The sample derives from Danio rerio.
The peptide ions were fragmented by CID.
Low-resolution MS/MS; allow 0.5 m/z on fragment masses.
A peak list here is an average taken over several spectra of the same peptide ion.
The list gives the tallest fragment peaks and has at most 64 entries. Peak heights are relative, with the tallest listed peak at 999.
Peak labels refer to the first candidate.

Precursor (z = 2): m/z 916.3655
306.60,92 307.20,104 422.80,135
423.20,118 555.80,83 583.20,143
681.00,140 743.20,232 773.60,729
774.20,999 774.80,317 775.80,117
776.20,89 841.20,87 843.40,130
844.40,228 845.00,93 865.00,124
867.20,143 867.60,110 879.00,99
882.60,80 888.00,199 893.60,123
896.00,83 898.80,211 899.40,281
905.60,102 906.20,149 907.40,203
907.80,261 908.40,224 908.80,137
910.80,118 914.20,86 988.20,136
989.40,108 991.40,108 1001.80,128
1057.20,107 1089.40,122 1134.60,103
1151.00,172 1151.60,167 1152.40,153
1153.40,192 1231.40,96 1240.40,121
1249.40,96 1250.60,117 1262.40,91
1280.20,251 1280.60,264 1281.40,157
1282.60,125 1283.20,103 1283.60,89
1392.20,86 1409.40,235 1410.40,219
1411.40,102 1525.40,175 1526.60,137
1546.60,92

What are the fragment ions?
y2 307.20
y4 583.20
y5 743.20
y6 844.40
y7 991.40
y9 1280.60
y10 1409.40
y11 1546.60
y11(2+) 774.20
b3 423.20
b5 681.00
b6 841.20
b7 988.20
b8 1089.40
b9 1249.40
b11 1525.40
y9-18 1262.40
b9-18 1231.40
precursor-18(2+) 907.40
y9+i 1281.40
y10+i 1410.40
b11+i 1526.60

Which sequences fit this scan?
- VWHEEC(cam)FTC(cam)FEC(cam)K (confidence 99%)

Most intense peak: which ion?
Identity of m/z 774.20: y11(2+) - the last 11 residues (HEECFTCFECK), charge 2+.